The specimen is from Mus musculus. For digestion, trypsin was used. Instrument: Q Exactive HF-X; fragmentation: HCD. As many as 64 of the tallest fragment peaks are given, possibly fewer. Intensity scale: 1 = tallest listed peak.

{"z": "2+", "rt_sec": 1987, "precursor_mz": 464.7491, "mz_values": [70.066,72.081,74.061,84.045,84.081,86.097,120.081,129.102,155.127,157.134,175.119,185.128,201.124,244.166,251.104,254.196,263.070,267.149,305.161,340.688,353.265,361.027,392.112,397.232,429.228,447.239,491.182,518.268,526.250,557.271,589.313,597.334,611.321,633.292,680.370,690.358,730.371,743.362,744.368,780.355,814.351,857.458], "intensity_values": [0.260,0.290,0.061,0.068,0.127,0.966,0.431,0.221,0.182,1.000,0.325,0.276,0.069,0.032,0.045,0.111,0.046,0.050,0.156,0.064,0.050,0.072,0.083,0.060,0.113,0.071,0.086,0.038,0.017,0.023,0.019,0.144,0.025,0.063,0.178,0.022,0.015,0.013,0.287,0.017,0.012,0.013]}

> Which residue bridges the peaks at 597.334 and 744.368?
With a residue mass of 147.035, methionine (M) with oxidation matches the gap of 147.034.

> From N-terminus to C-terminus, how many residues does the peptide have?
It contains 8 residues.

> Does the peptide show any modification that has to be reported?
Yes, it carries oxidation on M3 and a heavy SILAC label on K8.

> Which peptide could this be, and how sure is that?
ALM(ox)DEVVK(+8)
Confidence in the match: 99%

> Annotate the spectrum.
V immonium = 72.081; E-H2O immonium = 84.045; L/I immonium = 86.097; y(1) = 155.127; a(2) = 157.134; b(2) = 185.128; y(2) = 254.196; int M(ox)D = 263.070; y(3) = 353.265; int M(ox)DE = 392.112; y(7)-CH4SO++ = 397.232; y(7)++ = 429.228; int M(ox)DEV = 491.182; y(5) = 597.334; y(6)-CH4SO = 680.370; y(6) = 744.368; y(7) = 857.458

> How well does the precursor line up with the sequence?
The calculated m/z equals 464.7486; accordingly, the error equals +1.1 ppm.

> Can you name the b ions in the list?
b2.

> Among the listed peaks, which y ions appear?
y1, y2, y3, y5, y6 and y7.